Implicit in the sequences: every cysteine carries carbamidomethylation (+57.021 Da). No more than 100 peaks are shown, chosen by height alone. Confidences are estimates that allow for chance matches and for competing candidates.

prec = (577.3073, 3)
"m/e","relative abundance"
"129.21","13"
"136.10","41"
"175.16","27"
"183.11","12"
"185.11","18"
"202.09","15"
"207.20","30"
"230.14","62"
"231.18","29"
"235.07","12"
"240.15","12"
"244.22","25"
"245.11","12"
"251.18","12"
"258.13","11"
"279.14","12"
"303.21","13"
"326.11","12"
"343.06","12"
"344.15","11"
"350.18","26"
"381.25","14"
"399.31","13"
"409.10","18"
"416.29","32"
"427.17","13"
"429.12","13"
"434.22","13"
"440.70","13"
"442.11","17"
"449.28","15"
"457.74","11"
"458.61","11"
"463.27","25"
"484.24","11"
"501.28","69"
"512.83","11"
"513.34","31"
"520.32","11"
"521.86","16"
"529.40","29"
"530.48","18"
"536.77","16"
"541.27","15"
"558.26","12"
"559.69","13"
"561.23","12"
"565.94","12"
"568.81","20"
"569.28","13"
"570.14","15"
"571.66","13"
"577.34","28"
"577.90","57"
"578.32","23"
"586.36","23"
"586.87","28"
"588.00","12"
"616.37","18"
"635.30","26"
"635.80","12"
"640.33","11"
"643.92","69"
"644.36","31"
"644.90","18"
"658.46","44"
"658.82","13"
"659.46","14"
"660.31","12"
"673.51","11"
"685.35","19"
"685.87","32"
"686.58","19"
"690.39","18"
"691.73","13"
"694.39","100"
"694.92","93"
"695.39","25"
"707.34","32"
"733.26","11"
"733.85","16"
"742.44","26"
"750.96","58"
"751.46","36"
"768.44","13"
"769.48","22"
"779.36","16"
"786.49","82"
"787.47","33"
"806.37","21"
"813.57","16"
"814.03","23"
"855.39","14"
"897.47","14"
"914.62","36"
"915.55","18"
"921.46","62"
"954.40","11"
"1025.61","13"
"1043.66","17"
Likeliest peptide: DNLTDEQKQELLKR
How sure: high, 99%
Formula: C72H124N22O27
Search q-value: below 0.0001
From protein: Aspartate--tRNA(Asp/Asn) ligase (aspS, Q112K0)
Residues whose order the peaks leave open: D1-N2
Fragment matches: 175.16 (y1), 202.09 (a2), 230.14 (b2), 303.21 (y2), 399.31 (y3-NH3), 416.29 (y3), 427.17 (b4-NH3), 501.28 (y12³⁺), 521.86 (y8²⁺), 529.40 (y4), 536.77 (b9²⁺), 541.27 (b5-H2O), 586.36 (y9²⁺), 643.92 (y10²⁺), 658.46 (y5), 694.39 (y11²⁺), 750.96 (y12²⁺), 769.48 (y6-NH3 or b13-H2O²⁺), 786.49 (y6), 787.47 (y6 13C), 914.62 (y7), 915.55 (y7 13C)

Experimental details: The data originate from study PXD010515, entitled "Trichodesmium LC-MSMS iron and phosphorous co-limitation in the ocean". The sample was taken from Trichodesmium erythraeum IMS101. Sample conditions: strain: IMS101. Proteolysis was carried out with trypsin. The instrument was Orbitrap Fusion. Fragments were measured at unit resolution, so match them within 0.5 m/z.